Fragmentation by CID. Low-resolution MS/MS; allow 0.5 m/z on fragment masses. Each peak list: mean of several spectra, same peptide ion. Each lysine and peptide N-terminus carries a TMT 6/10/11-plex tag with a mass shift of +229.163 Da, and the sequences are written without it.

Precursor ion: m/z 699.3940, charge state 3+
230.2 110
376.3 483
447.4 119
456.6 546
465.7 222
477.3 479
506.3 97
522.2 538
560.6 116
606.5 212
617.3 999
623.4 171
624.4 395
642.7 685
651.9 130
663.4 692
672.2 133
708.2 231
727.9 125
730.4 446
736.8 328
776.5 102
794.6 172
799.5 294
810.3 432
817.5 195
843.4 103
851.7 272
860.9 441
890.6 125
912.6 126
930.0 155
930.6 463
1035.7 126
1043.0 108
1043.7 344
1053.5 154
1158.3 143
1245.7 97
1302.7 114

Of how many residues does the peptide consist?
Residue count: 16.

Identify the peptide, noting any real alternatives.
ATNTLSIIDSGIGM[Oxidation]TK
ID confidence: 0.99

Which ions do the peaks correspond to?
376.3 y1+ | 477.3 y2+ | 624.4 y3+ | 794.6 y5+ | 851.7 y6+ | 1053.5 y8+ | 617.3 b4+ | 730.4 b5+ | 817.5 b6+ | 930.6 b7+ | 1043.7 b8+ | 522.2 b8++ | 1245.7 b10+ | 623.4 b10++ | 1302.7 b11+ | 651.9 b11++ | 708.2 b12++ | 736.8 b13++ | 810.3 b14++ | 860.9 b15++ | 606.5 y3-H2O+ | 776.5 y5-H2O+ | 799.5 b6-H2O+ | 912.6 b7-H2O+ | 727.9 b13-H2O++

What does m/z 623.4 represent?
It is b10++ at m/z 623.4: the first 10 residues (ATNTLSIIDS), charge 2+.

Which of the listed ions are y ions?
y1, y2, y3, y5, y6 and y8.